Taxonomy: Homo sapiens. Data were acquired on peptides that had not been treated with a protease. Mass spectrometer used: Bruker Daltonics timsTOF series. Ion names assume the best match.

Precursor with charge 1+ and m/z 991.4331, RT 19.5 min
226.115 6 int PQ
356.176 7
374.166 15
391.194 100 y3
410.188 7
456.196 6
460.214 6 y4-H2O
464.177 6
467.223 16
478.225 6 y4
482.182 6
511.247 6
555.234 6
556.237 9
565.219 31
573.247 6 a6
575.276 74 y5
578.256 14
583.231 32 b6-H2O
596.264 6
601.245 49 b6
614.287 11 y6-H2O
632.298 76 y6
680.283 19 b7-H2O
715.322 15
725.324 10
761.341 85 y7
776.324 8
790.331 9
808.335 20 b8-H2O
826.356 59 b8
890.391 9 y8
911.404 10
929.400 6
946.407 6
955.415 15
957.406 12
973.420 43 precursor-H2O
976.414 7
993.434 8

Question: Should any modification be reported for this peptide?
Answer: No, there is none to report.

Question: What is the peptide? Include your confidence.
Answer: TEEGPSPQF
Estimated confidence: 0.99
Alternative assignments: n/a

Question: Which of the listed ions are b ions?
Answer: b6 and b8.

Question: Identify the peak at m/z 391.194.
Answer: The signal at m/z 391.194 corresponds to y3, namely the last 3 residues (PQF), charge 1+.

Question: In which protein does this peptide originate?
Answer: Programmed cell death protein 2-like (PDCD2L, Q9BRP1), residues 134 to 142.